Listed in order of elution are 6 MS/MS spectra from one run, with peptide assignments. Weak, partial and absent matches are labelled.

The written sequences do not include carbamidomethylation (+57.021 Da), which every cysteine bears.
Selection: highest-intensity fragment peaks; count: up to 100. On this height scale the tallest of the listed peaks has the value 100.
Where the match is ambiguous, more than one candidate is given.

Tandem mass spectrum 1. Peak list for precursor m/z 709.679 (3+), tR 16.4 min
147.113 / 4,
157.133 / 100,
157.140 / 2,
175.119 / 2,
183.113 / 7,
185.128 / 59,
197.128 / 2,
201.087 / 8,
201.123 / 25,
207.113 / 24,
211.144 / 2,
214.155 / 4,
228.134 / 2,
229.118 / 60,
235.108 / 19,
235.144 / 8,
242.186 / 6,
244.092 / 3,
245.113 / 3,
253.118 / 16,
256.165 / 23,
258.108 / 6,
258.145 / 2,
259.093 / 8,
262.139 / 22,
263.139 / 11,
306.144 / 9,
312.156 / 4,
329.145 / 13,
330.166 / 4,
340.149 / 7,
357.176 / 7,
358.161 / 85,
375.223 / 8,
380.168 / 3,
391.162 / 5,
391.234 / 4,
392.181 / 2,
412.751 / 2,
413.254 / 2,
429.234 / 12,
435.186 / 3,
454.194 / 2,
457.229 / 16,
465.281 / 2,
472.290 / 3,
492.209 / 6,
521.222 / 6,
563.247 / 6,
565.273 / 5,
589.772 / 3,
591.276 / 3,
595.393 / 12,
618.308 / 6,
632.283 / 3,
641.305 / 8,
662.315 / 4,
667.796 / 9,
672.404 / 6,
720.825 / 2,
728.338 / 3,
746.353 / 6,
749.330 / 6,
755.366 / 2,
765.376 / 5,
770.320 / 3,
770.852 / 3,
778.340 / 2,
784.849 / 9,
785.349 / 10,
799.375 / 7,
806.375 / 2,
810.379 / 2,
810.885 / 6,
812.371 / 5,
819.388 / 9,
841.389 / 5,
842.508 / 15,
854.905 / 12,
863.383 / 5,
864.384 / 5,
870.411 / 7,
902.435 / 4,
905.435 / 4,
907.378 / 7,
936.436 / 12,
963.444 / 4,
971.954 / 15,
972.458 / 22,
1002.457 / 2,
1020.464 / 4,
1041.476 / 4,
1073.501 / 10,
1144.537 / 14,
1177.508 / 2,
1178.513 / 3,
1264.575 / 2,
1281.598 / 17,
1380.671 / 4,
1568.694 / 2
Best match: AIAYAEQVHAGNHFNELKD (0.99)
Modified residues: none
Bonds covered: 13 of 18
Interpreted peaks: 262.139 [y2+]; 375.223 [y3+]; 618.308 [y5+]; 765.376 [y6+]; 902.435 [y7+]; 1073.501 [y9+]; 1144.537 [y10+]; 1281.598 [y11+]; 641.305 [y11++]; 1380.671 [y12+]; 819.388 [y14++]; 854.905 [y15++]; 936.436 [y16++]; 971.954 [y17++]; 185.128 [b2+]; 256.165 [b3+]; 755.366 [b14++]; 245.113 [y2-NH3+]; 1264.575 [y11-NH3+]; 810.379 [y14-H2O++]; 963.444 [y17-NH3++]; 746.353 [b14-H2O++]; 157.133 [a2+]; 306.144 [internal AYA]; 329.145 [internal AEQ]; 357.176 [internal EQV]; 380.168 [internal HAGN]; 391.162 [internal FNE]; 435.186 [internal AYAE]; 492.209 [internal YAEQ]; 972.458 [y17++ iso1]

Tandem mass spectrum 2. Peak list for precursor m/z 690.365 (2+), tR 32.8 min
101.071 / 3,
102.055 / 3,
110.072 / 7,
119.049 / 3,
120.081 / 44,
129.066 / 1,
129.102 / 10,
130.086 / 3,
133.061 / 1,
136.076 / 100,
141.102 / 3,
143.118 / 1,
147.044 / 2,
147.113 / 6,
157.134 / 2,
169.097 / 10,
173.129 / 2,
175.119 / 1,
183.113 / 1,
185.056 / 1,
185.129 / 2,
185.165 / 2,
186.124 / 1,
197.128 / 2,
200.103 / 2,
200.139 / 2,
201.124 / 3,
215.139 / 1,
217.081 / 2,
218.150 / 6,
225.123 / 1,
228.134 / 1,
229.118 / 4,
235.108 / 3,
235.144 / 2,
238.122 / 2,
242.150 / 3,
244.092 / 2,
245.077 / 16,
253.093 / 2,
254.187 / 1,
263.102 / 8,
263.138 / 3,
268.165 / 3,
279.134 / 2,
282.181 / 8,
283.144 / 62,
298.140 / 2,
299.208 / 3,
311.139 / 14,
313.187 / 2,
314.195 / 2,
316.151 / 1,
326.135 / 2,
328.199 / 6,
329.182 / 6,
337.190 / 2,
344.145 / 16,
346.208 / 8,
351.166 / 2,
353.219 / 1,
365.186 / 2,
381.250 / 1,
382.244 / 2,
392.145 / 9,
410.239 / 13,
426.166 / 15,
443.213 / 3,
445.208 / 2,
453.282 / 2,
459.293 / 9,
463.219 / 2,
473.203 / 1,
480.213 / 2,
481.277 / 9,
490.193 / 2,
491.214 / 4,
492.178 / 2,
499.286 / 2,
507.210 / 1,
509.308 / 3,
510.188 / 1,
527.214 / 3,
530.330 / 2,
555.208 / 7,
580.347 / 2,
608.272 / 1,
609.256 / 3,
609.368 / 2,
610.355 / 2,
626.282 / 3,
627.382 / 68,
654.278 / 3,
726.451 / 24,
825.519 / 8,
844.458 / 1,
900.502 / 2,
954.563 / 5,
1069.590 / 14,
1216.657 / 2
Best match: YFN[Deamidated]EVVPALQAK (0.99)
Modified residues: deamidation on N3
Bonds covered: 11 of 11
Interpreted peaks: 147.113 [y1+]; 218.150 [y2+]; 346.208 [y3+]; 459.293 [y4+]; 530.330 [y5+]; 627.382 [y6+]; 314.195 [y6++]; 726.451 [y7+]; 825.519 [y8+]; 954.563 [y9+]; 1069.590 [y10+]; 1216.657 [y11+]; 311.139 [b2+]; 426.166 [b3+]; 555.208 [b4+]; 654.278 [b5+]; 129.102 [y1-H2O+]; 130.086 [y1-NH3+]; 200.139 [y2-H2O+]; 201.124 [y2-NH3+]; 328.199 [y3-H2O+]; 329.182 [y3-NH3+]; 610.355 [y6-NH3+]; 283.144 [a2+]; 527.214 [a4+]; 626.282 [a5+]; 141.102 [internal PA-CO]; 157.134 [internal AL-CO]; 169.097 [internal PA]; 185.129 [internal AL]; 197.128 [internal VP]; 200.103 [internal QA]; 217.081 [internal N[Deamidated]E-CO]; 229.118 [internal EV]; 235.108 [internal FN[Deamidated]-CO]; 242.150 [internal LQ]; 245.077 [internal N[Deamidated]E]; 263.102 [internal FN[Deamidated]]; 268.165 [internal VPA]; 282.181 [internal PAL]; 313.187 [internal ALQ]; 326.135 [internal N[Deamidated]EV-H2O]; 344.145 [internal N[Deamidated]EV]; 381.250 [internal VPAL]; 392.145 [internal FN[Deamidated]E]; 410.239 [internal PALQ]; 443.213 [internal N[Deamidated]EVV]; 481.277 [internal PALQA]; 491.214 [internal FN[Deamidated]EV]; 101.071 [immonium Q]; 102.055 [immonium E]; 120.081 [immonium F]; 136.076 [immonium Y]

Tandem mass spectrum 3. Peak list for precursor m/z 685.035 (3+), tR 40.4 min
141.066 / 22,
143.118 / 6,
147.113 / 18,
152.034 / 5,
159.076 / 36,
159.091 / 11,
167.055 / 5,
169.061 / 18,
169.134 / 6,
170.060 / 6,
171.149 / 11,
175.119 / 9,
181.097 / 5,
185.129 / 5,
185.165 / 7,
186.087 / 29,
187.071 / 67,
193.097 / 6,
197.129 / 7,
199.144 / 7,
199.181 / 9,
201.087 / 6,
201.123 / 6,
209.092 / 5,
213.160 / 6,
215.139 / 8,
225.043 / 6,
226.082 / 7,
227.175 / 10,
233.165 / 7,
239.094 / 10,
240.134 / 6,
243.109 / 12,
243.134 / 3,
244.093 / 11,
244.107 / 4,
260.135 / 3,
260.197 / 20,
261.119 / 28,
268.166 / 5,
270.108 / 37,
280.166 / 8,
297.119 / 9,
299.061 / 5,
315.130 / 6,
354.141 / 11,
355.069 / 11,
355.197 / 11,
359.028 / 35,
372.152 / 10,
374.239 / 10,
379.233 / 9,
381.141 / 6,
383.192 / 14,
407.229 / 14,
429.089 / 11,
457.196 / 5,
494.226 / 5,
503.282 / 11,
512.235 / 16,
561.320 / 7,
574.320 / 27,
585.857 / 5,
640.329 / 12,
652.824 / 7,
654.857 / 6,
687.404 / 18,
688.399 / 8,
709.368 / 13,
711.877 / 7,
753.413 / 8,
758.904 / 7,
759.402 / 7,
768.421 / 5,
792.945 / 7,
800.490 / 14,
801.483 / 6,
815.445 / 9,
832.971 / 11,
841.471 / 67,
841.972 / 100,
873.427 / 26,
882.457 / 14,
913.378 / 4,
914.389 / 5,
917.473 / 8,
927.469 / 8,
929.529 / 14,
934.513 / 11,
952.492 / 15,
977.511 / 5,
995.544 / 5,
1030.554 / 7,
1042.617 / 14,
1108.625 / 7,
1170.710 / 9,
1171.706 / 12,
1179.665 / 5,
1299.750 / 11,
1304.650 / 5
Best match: GQGQ[Deamidated]PGDIEKLELLAENIK (0.75); GQ[Deamidated]GQPGDIEKLELLAENIK (0.10); GQGQPGDIEKLELLAENIK selected as M+1 (0.05)
Interpreted peaks for the leading candidate: 147.113 [y1+]; 260.197 [y2+]; 374.239 [y3+]; 503.282 [y4+]; 574.320 [y5+]; 687.404 [y6+]; 800.490 [y7+]; 929.529 [y8+]; 1042.617 [y9+]; 1170.710 [y10+]; 585.857 [y10++]; 1299.750 [y11+]; 792.945 [y14++]; 841.471 [y15++]; 934.513 [y17++]; 186.087 [b2+]; 243.109 [b3+]; 372.152 [b4+]; 169.061 [b2-NH3+]; 226.082 [b3-NH3+]; 354.141 [b4-H2O+]; 270.108 [internal PGD]; 315.130 [internal QGQ[Deamidated]]; 383.192 [internal PGDI]; 512.235 [internal PGDIE]; 640.329 [internal PGDIEK]; 841.972 [y15++ iso1]; 1171.706 [y10+ iso1]

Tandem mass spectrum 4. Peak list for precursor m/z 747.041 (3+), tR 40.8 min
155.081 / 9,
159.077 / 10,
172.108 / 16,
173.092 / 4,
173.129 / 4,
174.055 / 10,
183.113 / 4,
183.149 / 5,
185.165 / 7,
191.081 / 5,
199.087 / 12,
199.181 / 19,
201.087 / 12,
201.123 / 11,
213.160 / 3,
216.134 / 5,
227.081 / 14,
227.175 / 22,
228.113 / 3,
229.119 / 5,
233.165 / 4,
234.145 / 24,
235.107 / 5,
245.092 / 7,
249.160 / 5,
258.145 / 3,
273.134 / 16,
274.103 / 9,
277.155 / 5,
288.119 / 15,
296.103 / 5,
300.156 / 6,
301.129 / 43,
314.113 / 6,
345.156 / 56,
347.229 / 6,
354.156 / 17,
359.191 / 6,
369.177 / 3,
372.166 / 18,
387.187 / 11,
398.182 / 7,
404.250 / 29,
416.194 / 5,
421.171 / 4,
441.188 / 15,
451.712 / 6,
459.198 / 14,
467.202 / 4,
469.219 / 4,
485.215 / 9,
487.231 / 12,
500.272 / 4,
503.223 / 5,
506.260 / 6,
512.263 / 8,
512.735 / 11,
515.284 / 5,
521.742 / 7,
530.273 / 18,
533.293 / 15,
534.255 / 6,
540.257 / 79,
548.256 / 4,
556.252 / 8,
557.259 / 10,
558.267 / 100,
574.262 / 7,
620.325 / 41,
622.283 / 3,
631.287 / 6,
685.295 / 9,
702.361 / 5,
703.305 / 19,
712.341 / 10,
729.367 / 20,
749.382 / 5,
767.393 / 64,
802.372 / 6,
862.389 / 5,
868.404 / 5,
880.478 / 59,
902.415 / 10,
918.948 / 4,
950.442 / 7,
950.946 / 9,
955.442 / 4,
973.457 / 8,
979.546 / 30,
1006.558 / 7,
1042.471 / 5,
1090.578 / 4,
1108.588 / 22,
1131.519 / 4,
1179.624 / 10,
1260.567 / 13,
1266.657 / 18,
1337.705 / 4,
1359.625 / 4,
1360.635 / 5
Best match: HYASVPGW[Trp->Kynurenin]ASAEVIFSEGLSK (0.90)
Modified residues: oxidation to kynurenine on W8
Bonds covered: 17 of 20
Interpreted peaks: 234.145 [y2+]; 347.229 [y3+]; 404.250 [y4+]; 533.293 [y5+]; 620.325 [y6+]; 767.393 [y7+]; 880.478 [y8+]; 979.546 [y9+]; 1108.588 [y10+]; 1179.624 [y11+]; 1266.657 [y12+]; 1337.705 [y13+]; 301.129 [b2+]; 372.166 [b3+]; 459.198 [b4+]; 558.267 [b5+]; 712.341 [b7+]; 902.415 [b8+]; 451.712 [b8++]; 973.457 [b9+]; 487.231 [b9++]; 1131.519 [b11+]; 1260.567 [b12+]; 1359.625 [b13+]; 216.134 [y2-H2O+]; 515.284 [y5-H2O+]; 258.145 [y5-H2O++]; 749.382 [y7-H2O+]; 1090.578 [y10-H2O+]; 354.156 [b3-H2O+]; 441.188 [b4-H2O+]; 540.257 [b5-H2O+]; 955.442 [b9-H2O+]; 1042.471 [b10-H2O+]; 521.742 [b10-H2O++]; 557.259 [b11-H2O++]; 273.134 [a2+]; 530.273 [a5+]; 155.081 [internal PG]; 159.077 [internal AS]; 173.092 [internal AE-CO]; 173.129 [internal LS-CO]; 183.113 [internal LS-H2O]; 185.165 [internal VI-CO]; 201.087 [internal AE]; 201.123 [internal LS]; 213.160 [internal VI]; 229.119 [internal EV]; 235.107 [internal YA]; 274.103 [internal SEG]; 288.119 [internal SAE]; 300.156 [internal AEV]; 345.156 [internal PGW[Trp->Kynurenin]]; 387.187 [internal SAEV]; 416.194 [internal PGW[Trp->Kynurenin]A]; 421.171 [internal FSEG]; 503.223 [internal PGW[Trp->Kynurenin]AS]; 574.262 [internal PGW[Trp->Kynurenin]ASA]; 1360.635 [b13+ iso1]

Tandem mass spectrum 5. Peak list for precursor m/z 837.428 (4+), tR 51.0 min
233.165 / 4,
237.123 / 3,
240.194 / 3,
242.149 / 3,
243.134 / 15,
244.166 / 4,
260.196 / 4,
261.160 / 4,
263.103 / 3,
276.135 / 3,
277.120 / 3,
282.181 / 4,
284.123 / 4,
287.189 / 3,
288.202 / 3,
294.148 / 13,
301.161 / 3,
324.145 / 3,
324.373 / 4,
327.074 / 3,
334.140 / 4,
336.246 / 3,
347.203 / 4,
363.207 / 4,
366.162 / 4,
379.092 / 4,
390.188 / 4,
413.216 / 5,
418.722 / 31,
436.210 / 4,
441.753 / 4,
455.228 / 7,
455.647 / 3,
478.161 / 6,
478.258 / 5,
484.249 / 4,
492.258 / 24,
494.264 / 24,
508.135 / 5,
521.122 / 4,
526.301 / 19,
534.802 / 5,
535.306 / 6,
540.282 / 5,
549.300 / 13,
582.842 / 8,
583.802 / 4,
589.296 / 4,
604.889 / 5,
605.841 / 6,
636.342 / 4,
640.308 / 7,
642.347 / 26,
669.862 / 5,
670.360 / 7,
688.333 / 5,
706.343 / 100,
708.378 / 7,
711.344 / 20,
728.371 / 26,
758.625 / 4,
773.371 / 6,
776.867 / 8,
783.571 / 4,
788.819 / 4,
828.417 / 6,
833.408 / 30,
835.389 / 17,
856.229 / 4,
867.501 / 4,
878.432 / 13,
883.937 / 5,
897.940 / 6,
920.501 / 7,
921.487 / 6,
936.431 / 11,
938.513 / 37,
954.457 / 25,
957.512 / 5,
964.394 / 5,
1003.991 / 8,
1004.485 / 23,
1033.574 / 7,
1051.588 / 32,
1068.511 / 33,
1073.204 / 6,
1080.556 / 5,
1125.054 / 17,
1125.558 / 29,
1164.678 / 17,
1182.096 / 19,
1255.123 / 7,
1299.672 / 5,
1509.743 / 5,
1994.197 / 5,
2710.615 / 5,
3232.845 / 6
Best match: KSQNLHQFIIEVNQLEEEGDRLFTEATR selected as M+2 (0.90)
Modified residues: none
Bonds covered: 10 of 27
Interpreted peaks: 347.203 [y3+]; 776.867 [y13++]; 833.408 [y14++]; 954.457 [y16++]; 1003.991 [y17++]; 1068.511 [y18++]; 1125.054 [y19++]; 1255.123 [y21++]; 708.378 [b6+]; 418.722 [b7++]; 492.258 [b8++]; 669.862 [b11++]; 540.282 [b9-NH3++]; 670.360 [b11++ iso1]; 1004.485 [y17++ iso1]; 1125.558 [y19++ iso1]

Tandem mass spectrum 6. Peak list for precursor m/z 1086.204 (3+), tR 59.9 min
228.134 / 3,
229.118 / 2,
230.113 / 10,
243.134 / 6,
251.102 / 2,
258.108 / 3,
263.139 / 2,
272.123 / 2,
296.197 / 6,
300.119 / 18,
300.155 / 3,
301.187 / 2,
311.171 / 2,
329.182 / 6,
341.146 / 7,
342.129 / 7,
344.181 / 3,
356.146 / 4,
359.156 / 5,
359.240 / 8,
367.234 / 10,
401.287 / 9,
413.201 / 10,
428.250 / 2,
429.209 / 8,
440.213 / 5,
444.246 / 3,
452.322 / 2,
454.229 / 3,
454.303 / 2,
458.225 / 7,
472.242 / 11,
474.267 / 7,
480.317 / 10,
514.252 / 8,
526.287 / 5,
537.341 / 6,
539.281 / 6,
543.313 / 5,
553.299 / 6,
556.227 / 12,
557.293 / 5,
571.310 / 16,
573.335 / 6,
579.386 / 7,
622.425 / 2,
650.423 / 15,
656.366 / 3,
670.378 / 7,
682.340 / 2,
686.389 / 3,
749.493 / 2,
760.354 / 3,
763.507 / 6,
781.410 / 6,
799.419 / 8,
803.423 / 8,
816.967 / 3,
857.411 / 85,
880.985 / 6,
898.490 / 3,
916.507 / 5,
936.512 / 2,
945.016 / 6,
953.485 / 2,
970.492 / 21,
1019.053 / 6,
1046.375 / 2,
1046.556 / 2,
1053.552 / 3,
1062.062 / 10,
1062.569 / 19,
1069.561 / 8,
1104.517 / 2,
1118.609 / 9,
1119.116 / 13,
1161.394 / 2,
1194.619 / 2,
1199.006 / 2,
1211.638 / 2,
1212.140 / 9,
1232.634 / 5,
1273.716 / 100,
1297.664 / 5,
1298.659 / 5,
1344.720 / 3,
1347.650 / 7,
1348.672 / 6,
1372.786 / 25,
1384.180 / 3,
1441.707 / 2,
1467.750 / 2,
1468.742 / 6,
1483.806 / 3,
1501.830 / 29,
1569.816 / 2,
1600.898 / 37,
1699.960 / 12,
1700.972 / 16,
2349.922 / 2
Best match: LGIPVVAIVDTNCDPDEVDYVIPGNDDAIR selected as M+2 (0.85)
Modified residues: only the fixed ones
Bonds covered: 13 of 29
Interpreted peaks: 359.240 [y3+]; 474.267 [y4+]; 760.354 [y7+]; 857.411 [y8+]; 429.209 [y8++]; 970.492 [y9+]; 1069.561 [y10+]; 1232.634 [y11+]; 1347.650 [y12+]; 480.317 [b5+]; 579.386 [b6+]; 650.423 [b7+]; 763.507 [b8+]; 1467.750 [b14+]; 452.322 [a5+]; 622.425 [a7+]; 296.197 [internal PVV]; 300.155 [internal DAI]; 342.129 [internal PDE]; 367.234 [internal GIPV]; 556.227 [internal PDEVD]; 1468.742 [b14+ iso1]

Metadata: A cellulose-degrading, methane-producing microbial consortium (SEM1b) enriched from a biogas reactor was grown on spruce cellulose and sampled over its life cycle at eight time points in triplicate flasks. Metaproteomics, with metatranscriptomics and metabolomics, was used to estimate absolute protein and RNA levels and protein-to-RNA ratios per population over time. Recorded for this sample: organism: SEM1b microbial consortium (Ruminiclostridium thermocellum, Coprothermobacter proteolyticus, Methanothermobacter thermautotrophicus and others); material: cells from culture; medium: spruce cellulose medium; time: 13 h. The protein sample was treated with trypsin for digestion. Instrument = Q Exactive; fragmentation = HCD.